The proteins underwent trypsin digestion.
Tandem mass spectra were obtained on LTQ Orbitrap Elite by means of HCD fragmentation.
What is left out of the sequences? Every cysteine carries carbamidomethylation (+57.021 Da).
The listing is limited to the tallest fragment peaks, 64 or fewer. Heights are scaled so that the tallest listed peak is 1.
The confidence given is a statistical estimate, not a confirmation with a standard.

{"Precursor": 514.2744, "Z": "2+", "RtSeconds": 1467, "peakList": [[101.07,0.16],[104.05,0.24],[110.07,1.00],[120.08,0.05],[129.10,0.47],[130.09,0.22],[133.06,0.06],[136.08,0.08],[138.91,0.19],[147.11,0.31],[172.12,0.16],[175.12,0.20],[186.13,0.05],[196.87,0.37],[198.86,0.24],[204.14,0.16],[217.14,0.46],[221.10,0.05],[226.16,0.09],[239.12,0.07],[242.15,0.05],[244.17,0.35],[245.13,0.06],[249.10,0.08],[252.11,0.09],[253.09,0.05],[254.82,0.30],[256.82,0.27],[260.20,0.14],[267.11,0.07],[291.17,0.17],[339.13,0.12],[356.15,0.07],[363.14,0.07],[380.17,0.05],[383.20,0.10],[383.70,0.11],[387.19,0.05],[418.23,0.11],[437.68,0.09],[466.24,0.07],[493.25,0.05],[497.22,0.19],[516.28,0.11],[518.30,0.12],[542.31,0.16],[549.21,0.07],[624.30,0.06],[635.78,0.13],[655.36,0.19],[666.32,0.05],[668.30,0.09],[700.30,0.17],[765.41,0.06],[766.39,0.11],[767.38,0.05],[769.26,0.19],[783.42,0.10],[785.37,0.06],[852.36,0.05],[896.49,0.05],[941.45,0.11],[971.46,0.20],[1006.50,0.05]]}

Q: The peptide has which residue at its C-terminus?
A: The residue is lysine (K).

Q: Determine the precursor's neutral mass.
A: Neutral mass: 1026.534 Da; formula: (m/z − 1.00728) × 2.

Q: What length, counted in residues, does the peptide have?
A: The peptide is 9 residues long.

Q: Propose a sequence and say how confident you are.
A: MLQHNISGK
Confidence: 0.99

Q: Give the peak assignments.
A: 147.11 y_1, 204.14 y_2, 291.17 y_3, 518.30 y_5, 655.36 y_6, 783.42 y_7, 245.13 b_2, 624.30 b_5, 129.10 y_1-18, 130.09 y_1-17, 186.13 y_2-18, 765.41 y_7-18, 766.39 y_7-17, 383.20 y_7-18^2, 383.70 y_7-17^2, 217.14 a_2, 380.17 internal QHN, 493.25 internal LQHN, 101.07 imm. Q, 104.05 imm. M, 110.07 imm. H

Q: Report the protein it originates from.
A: Aminomethyltransferase (GCV1, A0A1D8PPW9), residues 68 to 76.

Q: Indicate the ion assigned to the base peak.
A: mz=110.07; ion=imm. H; description=the immonium ion of histidine

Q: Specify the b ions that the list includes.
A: b2 and b5.